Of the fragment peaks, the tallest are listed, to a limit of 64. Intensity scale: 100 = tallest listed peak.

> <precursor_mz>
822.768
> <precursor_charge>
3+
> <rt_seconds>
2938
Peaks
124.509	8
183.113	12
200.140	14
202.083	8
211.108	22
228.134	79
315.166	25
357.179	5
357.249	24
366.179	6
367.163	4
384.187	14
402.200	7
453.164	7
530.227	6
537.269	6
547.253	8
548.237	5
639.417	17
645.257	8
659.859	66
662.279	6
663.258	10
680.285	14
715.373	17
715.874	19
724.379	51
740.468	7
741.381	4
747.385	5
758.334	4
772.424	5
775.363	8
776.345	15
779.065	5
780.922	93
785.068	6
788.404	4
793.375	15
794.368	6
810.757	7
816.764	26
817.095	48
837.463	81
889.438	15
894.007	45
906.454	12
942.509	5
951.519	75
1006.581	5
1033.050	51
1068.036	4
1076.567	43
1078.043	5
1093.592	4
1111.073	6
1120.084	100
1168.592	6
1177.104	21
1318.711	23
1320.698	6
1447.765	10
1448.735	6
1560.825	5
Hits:
1. LNSSYDLLIEPQSHETPGKPLK [99%]
Modifications: none
Molecular formula: C110H176N28O36
Calculated mass: 2465.2802 Da
Cleavages seen: 14 of 21
From protein: Pre-mRNA-splicing factor ATP-dependent RNA helicase-like protein cdc28 (cdc28, Q10752)
Species: Schizosaccharomyces pombe
Order not fixed by the main ion series: P11-Q12, S13-E15, P17-K19, P20-K22
Fragment assignments:
m/z 357.25: y3
m/z 639.42: y6
m/z 740.47: y7
m/z 1093.59: y10
m/z 1318.71: y12
m/z 659.86: y12++
m/z 1447.77: y13
m/z 724.38: y13++
m/z 1560.83: y14
m/z 780.92: y14++
m/z 837.46: y15++
m/z 894.01: y16++
m/z 951.52: y17++
m/z 1033.05: y18++
m/z 1076.57: y19++
m/z 1120.08: y20++
m/z 1177.10: y21++
m/z 785.07: y21+++
m/z 228.13: b2
m/z 315.17: b3
m/z 402.20: b4
m/z 680.29: b6
m/z 793.38: b7
m/z 906.45: b8
m/z 715.37: y13-H2O++
m/z 715.87: y13-NH3++
m/z 942.51: y17-H2O++
m/z 1111.07: y20-H2O++
m/z 1168.59: y21-NH3++
m/z 211.11: b2-NH3
m/z 384.19: b4-H2O
m/z 547.25: b5-H2O
m/z 548.24: b5-NH3
m/z 662.28: b6-H2O
m/z 663.26: b6-NH3
m/z 775.36: b7-H2O
m/z 776.35: b7-NH3
m/z 200.14: a2
m/z 816.76: prec-H2O+++
m/z 817.10: prec-NH3+++
m/z 202.08: internal-NS
m/z 453.16: internal-SSYD

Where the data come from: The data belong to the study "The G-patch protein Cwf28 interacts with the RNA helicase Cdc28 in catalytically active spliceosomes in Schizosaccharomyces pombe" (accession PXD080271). Organism(s): Schizosaccharomyces pombe. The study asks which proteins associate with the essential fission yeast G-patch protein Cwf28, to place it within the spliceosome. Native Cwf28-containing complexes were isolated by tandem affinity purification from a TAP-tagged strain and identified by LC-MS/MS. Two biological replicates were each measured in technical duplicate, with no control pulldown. Conditions of this sample: strain: h- cwf28-TAP::KanMX4; genotype: Cwf28 C-terminally TAP-tagged; material: tandem affinity purification eluate from cells; treatment: bait: Cwf28-TAP; medium: YE + 5S, 32 °C; extract: tandem affinity purification, tryptic digest. Digestion was done with trypsin. The spectra come from LTQ Orbitrap Elite, and fragmentation was by HCD.